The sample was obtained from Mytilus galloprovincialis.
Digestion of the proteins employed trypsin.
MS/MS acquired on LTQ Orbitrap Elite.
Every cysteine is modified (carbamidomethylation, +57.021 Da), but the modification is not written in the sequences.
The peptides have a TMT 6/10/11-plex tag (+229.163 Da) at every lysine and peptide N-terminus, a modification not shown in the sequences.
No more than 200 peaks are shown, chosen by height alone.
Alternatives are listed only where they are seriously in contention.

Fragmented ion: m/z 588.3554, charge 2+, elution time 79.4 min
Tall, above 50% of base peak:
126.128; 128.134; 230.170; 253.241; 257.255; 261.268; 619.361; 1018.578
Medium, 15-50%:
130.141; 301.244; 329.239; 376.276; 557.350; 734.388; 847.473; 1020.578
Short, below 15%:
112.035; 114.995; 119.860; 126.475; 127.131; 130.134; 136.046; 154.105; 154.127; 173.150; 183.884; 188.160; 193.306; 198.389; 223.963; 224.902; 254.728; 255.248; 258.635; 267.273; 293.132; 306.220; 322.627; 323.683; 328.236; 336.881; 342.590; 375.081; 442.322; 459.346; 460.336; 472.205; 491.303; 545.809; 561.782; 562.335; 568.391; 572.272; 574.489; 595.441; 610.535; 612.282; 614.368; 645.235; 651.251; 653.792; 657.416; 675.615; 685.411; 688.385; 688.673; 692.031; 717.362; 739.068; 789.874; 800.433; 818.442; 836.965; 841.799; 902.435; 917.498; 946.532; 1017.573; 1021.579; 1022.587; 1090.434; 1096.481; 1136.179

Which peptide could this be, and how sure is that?
#1 VIN[+0.9840]GADK 0.99

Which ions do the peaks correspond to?
- 376.276: y(1)
- 491.303: y(2)
- 562.335: y(3)
- 619.361: y(4)
- 734.388: y(5)
- 847.473: y(6)
- 329.239: b(1)
- 442.322: b(2)
- 557.350: b(3)
- 614.368: b(4)
- 685.411: b(5)
- 800.433: b(6)
- 717.362: y(5)-NH3
- 301.244: a(1)
- 657.416: a(5)
- 230.170: cleaved tag
- 126.128: reporter ion
- 127.131: reporter ion
- 128.134: reporter ion
- 130.134: reporter ion
- 130.141: reporter ion